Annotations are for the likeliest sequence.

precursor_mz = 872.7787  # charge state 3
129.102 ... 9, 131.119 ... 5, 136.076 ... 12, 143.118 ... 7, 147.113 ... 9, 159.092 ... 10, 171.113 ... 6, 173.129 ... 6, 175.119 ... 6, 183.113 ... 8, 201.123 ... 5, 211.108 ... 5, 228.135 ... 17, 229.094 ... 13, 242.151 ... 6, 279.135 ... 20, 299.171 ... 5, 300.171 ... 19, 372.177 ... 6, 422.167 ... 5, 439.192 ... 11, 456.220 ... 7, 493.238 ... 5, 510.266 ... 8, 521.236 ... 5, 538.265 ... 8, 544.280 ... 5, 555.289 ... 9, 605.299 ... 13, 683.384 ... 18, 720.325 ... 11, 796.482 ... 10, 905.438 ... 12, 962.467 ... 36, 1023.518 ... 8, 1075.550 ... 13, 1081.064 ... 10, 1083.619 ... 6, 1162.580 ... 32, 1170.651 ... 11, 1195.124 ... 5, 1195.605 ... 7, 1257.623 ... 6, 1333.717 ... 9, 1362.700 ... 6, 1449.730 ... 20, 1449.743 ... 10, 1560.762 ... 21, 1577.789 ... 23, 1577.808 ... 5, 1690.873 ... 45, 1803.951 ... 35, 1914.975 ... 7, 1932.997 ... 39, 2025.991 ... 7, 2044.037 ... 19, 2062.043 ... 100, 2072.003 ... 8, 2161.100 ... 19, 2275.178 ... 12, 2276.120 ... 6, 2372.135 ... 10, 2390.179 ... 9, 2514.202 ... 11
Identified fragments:
175.119 → y1
605.299 → y5
720.325 → y6
905.438 → y8
962.467 → y9
1075.550 → y10
1162.580 → y11
1362.700 → y13
1449.730 → y14
1577.789 → y15
1690.873 → y16
1803.951 → y17
1932.997 → y18
2062.043 → y19
2161.100 → y20
1081.064 → y20++
228.135 → b2
456.220 → b4
555.289 → b5
1560.762 → y15-NH3
1914.975 → y18-H2O
2044.037 → y19-H2O
211.108 → b2-NH3
439.192 → b4-NH3
538.265 → b5-NH3
143.118 → internal-LG-CO
171.113 → internal-LG
173.129 → internal-SL-CO
183.113 → internal-SL-H2O
201.123 → internal-SL
229.094 → internal-NN
242.151 → internal-LQ
372.177 → internal-EEL
Proposed sequence: LNNNVEELLQSSLSLGGKDQQSSR (prob. 99%)
PTMs: none
Formula: C107H182N34O42
Monoisotopic mass: 2615.3151 Da
Mass error: -0.3 ppm
Intensity explained: 68%
Bond coverage: 16 of 23
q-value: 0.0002
Protein: Acrosin-binding protein (Acrbp, Q3V140)
Location: 171-194

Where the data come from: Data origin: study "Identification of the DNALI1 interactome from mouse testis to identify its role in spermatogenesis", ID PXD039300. The sample material stems from Mus musculus. Experimental condition: material: testis; genotype: wild type; treatment: anti-DNALI1 immunoprecipitation; extract: anti-DNALI1 immunoprecipitate; method: Orbitrap Fusion HCD DDA. For digestion, trypsin was used. Fragment m/z values are singly charged equivalents where a charge could be assigned, and as recorded otherwise.